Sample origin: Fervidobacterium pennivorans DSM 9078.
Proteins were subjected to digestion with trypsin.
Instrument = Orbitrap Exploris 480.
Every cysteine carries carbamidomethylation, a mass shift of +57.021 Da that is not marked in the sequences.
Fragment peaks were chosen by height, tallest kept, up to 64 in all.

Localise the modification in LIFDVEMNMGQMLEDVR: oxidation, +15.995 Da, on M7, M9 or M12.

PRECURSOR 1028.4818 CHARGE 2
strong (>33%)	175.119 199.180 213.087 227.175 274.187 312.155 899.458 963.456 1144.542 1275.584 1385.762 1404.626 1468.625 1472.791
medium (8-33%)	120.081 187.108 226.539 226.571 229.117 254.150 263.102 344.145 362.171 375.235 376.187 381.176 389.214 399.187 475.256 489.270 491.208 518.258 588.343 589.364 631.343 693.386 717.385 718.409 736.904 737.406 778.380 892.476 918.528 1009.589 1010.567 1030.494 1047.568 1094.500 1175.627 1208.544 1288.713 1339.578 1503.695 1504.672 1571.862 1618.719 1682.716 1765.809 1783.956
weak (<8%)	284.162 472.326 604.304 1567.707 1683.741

The modification sits at M12, so the peptide is LIFDVEMNMGQM[Oxidation]LEDVR. y6 at 778.380 and y8 at 963.456 can be explained by M12 but not by M9. A fit to y8 at 963.456, y9 at 1094.500 and y10 at 1208.544 is obtained with M12 and not with M7.

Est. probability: 99%
Annotation: 120.081: Imm-F, 175.119: y1, 199.180: a2, 227.175: b2, 274.187: y2, 344.145: DVE internal, 362.171: FDV internal, 376.187: IFD internal, 389.214: y3, 475.256: IFDV internal, 489.270: b4, 518.258: y4, 588.343: b5, 631.343: y5, 717.385: b6, 778.380: y6, 899.458: y8-CH4SO, 963.456: y8, 1030.494: y9-CH4SO, 1094.500: y9, 1144.542: y10-CH4SO, 1208.544: y10, 1275.584: y11-CH4SO, 1339.578: y11, 1404.626: y12-CH4SO, 1468.625: y12, 1503.695: y13-CH4SO, 1567.707: y13, 1618.719: y14-CH4SO, 1682.716: y14